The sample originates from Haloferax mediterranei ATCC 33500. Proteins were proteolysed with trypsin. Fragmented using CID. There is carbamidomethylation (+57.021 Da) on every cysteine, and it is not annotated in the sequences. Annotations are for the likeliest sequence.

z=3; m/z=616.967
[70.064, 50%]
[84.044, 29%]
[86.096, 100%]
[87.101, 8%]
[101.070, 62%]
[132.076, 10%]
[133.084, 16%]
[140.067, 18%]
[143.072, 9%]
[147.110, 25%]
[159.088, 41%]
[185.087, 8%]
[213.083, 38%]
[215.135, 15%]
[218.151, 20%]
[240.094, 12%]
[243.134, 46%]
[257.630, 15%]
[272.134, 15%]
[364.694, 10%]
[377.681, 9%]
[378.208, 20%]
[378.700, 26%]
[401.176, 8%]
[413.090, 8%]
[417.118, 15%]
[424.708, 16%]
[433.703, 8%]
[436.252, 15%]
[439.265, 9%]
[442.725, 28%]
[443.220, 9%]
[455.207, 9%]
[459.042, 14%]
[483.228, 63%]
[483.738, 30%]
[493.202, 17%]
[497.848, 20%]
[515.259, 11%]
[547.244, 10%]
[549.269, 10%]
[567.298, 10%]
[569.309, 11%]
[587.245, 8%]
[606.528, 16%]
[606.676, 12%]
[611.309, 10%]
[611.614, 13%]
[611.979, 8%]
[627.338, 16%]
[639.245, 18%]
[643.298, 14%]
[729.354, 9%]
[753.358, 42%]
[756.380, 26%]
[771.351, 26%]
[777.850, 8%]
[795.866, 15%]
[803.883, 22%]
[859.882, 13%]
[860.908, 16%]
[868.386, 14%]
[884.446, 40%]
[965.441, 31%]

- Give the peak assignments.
  86.096 = imm L/I; 483.228 = y8++; 101.070 = imm Q; 70.064 = imm P; 243.134 = b2; 753.358 = y6; 159.088 = imm W; 884.446 = b7; 213.083 = internal PD; 965.441 = y8; 84.044 = imm E-H2O; 442.725 = b7++; 756.380 = b6; 378.700 = b6++; 147.110 = y1; 803.883 = y13++; 218.151 = y2; 627.338 = b5; 215.135 = a2; 257.630 = b4++; 272.134 = internal DR; 436.252 = y4; 868.386 = y7; 859.882 = y14-NH3++; 567.298 = y5; 401.176 = internal EDR

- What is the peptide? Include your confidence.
  LEDRIEQPDWMAFAK
Assignment confidence: 99%
Not ruled out: none in contention

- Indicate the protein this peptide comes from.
  Small ribosomal subunit protein eS19 (rps19R, I3R5X7), residues 20 to 34.